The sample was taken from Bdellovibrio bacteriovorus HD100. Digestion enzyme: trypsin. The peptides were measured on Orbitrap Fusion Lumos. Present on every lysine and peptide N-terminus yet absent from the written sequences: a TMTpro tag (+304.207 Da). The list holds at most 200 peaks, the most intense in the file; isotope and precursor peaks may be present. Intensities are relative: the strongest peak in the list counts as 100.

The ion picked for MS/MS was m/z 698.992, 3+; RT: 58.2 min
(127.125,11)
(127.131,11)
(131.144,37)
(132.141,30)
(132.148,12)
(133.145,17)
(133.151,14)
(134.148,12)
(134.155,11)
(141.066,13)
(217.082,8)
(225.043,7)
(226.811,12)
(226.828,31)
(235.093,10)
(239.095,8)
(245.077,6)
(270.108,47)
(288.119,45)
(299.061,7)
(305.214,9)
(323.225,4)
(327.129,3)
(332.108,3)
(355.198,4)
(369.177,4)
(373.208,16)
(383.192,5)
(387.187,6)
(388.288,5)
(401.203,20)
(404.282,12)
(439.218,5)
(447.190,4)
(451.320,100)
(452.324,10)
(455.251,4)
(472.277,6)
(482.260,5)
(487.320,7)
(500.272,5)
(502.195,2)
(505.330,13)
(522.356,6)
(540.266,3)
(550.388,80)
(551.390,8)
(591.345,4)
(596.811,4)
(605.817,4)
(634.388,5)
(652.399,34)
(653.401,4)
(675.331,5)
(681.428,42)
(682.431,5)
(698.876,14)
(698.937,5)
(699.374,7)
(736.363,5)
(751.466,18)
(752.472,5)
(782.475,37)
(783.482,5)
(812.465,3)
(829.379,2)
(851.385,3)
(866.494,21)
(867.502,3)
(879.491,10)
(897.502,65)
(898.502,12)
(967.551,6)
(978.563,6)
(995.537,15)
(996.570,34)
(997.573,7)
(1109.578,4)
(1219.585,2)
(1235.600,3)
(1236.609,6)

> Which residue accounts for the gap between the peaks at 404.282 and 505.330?
Here the gap is 101.048, a match for threonine (T) with its residue mass of 101.048.

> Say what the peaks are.
127.13 reporter, 127.13 reporter, 131.14 reporter, 132.14 reporter, 132.15 reporter, 133.15 reporter, 133.15 reporter, 134.15 reporter, 134.16 reporter, 217.08 y2-H2O+, 235.09 y2+, 305.21 whole tag, 332.11 y3-NH3+, 404.28 b1+, 487.32 b2-H2O+, 505.33 b2+, 634.39 b3-H2O+, 652.40 b3+, 653.40 b3+ M+1, 751.47 b4+, 752.47 b4+ M+1, 866.49 b5+, 867.50 b5+ M+1, 995.54 b6+, 1109.58 b7+

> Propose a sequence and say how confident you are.
VTFVDENTSSSTSSNSE
Confidence in the match: confident